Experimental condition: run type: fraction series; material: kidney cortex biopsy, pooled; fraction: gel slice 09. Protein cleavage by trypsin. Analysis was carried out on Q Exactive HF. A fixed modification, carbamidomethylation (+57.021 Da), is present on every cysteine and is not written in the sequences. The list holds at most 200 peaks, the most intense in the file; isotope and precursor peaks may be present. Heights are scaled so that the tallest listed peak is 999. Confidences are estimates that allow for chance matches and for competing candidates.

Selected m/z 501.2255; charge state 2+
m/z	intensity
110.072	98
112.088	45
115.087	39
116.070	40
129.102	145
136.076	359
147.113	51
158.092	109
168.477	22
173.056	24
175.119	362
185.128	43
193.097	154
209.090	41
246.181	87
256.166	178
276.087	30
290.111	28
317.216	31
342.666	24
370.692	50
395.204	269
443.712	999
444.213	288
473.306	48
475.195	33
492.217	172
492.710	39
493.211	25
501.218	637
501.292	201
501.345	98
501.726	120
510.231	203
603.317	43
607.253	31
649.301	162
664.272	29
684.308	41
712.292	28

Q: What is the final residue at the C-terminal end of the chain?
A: R (arginine).

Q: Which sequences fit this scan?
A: {"DGYRDGYR": 0.99}

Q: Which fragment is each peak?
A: immonium R-NH3 112.088 | immonium Y 136.076 | y1-NH3+ 158.092 | b2+ 173.056 | y1+ 175.119 | y3+ 395.204 | y7++ 443.712 | y7++ iso1 444.213 | b4-NH3+ 475.195 | b4+ 492.217 | prec-NH3++ 492.710 | prec-NH3++ iso1 493.211 | y4+ 510.231 | b5+ 607.253 | y5-NH3+ 649.301 | b6+ 664.272

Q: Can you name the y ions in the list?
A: y1, y3, y4 and y7.

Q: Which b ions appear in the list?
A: b2, b4, b5 and b6.

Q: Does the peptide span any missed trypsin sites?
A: Yes; the enzyme missed 1, after R4.

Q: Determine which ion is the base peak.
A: m/z 443.712, ion y7++, the last 7 residues (GYRDGYR), charge 2+.